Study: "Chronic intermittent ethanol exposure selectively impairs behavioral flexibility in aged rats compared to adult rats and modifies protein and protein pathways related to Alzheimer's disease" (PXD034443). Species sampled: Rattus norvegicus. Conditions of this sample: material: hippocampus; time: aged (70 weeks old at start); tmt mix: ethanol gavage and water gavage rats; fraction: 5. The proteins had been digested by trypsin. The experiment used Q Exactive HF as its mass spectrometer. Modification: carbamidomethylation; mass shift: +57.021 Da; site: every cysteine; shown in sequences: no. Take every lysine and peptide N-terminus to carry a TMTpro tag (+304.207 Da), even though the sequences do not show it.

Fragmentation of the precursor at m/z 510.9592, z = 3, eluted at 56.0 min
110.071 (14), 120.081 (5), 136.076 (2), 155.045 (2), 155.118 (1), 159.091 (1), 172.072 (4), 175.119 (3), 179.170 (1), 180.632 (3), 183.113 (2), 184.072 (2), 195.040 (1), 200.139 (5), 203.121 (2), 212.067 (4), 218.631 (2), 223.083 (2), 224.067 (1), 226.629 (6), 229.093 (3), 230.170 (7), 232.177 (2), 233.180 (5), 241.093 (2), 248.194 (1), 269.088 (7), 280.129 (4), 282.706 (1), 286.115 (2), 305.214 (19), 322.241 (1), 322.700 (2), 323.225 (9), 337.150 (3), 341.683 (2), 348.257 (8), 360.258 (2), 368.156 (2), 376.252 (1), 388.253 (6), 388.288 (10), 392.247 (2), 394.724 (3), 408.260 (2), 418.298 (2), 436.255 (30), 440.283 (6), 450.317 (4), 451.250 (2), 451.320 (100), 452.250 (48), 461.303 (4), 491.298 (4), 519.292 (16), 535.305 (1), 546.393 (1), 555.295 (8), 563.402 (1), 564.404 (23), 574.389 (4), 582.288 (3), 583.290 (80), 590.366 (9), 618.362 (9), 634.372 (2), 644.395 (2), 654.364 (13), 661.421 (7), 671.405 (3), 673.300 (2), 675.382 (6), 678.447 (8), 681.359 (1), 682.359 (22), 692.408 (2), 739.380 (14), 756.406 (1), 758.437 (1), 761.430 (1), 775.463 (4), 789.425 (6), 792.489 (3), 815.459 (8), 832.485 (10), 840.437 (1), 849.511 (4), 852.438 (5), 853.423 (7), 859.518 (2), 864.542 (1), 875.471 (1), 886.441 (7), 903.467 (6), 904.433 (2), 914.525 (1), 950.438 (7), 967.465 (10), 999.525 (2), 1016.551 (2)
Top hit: M[Oxidation]MVGNNLK (confidence 50%); alternatively MM[Oxidation]VGNNLK (confidence 45%)
The site of the modification is ambiguous.
Fragment annotation for the first candidate: {"int GN": 172.072, "int NN": 229.093, "y2²⁺": 282.706, "int GNN": 286.115, "cleaved tag": 305.214, "y1": 451.320, "b1": 452.250, "b2-CH4SO": 519.292, "y2-H2O": 546.393, "a2": 555.295, "y2": 564.404, "b2": 583.290, "b3-CH4SO": 618.362, "a3": 654.364, "y3-NH3": 661.421, "b4-CH4SO": 675.382, "y3": 678.447, "b3": 682.359, "b4": 739.380, "y4-NH3": 775.463, "b5-CH4SO": 789.425, "y4": 792.489, "y5-NH3": 832.485, "y5": 849.511, "b5": 853.423, "b6-CH4SO": 903.467, "b6-NH3": 950.438, "b6": 967.465, "b7-CH4SO": 1016.551}